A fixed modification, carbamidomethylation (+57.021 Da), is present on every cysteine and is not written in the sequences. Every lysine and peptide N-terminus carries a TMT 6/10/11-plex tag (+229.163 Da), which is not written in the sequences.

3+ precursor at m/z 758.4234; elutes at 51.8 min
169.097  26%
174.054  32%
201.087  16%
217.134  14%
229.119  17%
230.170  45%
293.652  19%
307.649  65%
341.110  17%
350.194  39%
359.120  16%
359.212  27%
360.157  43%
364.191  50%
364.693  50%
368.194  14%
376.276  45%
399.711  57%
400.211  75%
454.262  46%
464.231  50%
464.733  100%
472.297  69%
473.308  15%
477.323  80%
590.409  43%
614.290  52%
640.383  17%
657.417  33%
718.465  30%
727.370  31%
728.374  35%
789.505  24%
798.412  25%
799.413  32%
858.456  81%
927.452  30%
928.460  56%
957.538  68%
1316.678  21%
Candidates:
1. EIPAW(+31.99)VPFDPAAQITK	0.90
Elemental formula: C101[13C]8H167N21[15N]2O29; Calculated monoisotopic mass: 2272.2509 Da; Precursor mass error: -1.1 ppm; Intensity explained: 33%; Bonds covered: 10 of 15; From protein: Zinc-alpha-2-glycoprotein (AZGP1, P25311); Position in protein: 150-165; Precursor neutral mass: 2272.248 Da; Order not fixed by the main ion series: P3-A4, V6-D9, P10-A11
Peak assignments: 230.170 = whole tag, 359.212 = b1, 360.157 = int PFD, 368.194 = int PAAQ, 376.276 = y1, 472.297 = b2, 477.323 = y2, 590.409 = y3, 640.383 = b4, 718.465 = y4, 789.505 = y5, 858.456 = b5, 1316.678 = b9

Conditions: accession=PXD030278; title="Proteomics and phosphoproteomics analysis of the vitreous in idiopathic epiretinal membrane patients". The sample is from Homo sapiens. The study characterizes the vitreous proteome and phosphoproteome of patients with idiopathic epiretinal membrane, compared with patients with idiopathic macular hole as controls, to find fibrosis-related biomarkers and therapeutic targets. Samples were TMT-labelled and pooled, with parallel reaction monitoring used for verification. Recorded for this sample: material: vitreous humor. The digesting enzyme was trypsin. Recorded with HCD fragmentation (instrument: Orbitrap Exploris 480).